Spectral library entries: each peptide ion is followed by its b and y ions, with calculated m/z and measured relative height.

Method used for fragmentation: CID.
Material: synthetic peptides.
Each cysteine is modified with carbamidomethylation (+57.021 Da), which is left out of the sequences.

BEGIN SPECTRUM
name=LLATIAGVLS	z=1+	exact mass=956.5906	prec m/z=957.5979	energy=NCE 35
n	m/z	intensità	assegnazione
1	852.555	100	b9+
2	739.471	86	b8+
3	640.403	9	b7+
4	583.381	6	b6+
5	512.344	3	b5+
6	731.430	3	y8+
END SPECTRUM

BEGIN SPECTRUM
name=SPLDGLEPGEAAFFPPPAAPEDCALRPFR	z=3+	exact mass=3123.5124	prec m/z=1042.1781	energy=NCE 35
n	m/z	intensità	assegnazione
1	1207.092	100	y22++
2	847.428	51	y15++
3	1271.613	22	y23++
4	712.351	12	b7+
5	920.962	11	y16++
6	1356.666	10	y25++
7	1065.533	9	y19++
8	994.496	8	y17++
9	1431.679	8	b14+
10	798.901	7	y14++
11	1030.015	6	y18++
12	1414.179	6	y26++
13	630.811	5	y10++
14	1066.505	5	b11+
15	995.468	4	b10+
16	666.330	3	y11++
17	919.493	3	y7+
18	1158.565	3	y21++
19	1470.721	3	y27++
20	413.203	2	b4+
21	460.250	2	y7++
22	583.309	2	b6+
23	750.375	2	y13++
24	1130.054	2	y20++
25	1284.611	2	b13+
26	1137.542	1	b12+
27	1328.155	1	y24++
END SPECTRUM

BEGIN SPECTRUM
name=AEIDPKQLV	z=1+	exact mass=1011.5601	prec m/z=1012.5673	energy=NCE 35
n	m/z	intensità	assegnazione
1	584.377	100	y5+
2	895.488	59	b8+
3	782.404	30	b7+
4	654.346	7	b6+
5	812.488	7	y7+
6	699.404	5	y6+
7	359.229	2	y3+
8	487.324	2	y4+
9	526.251	1	b5+
END SPECTRUM